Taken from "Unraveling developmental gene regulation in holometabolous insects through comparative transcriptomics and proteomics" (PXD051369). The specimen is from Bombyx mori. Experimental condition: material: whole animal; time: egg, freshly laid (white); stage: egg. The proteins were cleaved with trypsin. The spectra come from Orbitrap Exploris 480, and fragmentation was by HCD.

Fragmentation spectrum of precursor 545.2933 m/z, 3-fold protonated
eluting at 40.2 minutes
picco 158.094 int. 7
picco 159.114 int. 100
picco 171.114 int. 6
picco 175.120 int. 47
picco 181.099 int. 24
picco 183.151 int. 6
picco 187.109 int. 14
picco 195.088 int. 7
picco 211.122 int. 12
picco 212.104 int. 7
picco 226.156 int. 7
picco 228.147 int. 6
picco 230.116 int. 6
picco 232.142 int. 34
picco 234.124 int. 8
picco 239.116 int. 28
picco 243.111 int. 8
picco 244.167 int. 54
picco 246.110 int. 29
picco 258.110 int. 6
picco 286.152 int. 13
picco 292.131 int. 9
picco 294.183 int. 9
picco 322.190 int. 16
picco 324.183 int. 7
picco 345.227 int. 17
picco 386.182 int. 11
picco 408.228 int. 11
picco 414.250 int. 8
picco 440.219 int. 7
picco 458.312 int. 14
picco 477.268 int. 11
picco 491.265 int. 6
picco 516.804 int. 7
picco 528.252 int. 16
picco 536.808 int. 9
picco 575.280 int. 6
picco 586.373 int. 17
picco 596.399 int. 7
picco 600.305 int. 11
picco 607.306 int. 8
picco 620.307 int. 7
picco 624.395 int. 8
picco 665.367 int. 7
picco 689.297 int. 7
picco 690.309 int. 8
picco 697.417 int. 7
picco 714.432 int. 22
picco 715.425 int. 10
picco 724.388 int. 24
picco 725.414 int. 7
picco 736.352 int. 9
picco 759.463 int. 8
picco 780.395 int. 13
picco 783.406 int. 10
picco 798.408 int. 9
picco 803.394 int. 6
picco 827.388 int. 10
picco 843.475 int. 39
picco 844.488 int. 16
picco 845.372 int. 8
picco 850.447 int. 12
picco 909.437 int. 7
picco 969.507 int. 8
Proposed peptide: SVARPITEDEKNFK
How sure: 0.99
Elemental formula: C71H116N20O24; Theoretical neutral mass: 1632.8471 Da; Bonds covered: 7 of 13; Organism: Bombyx mori; Neutral mass: 1632.858 Da; Order not shown by the fragments: S1-V2, A3-R4, P5-T7, E10-K11, F13-K14
Fragment assignments:
159.114: a2
724.388: y12^2+
187.109: b2
780.395: y6
408.228: y3
294.183: y2
969.507: b9
414.250: b4
324.183: y5-H2O^2+
909.437: y7
665.367: y5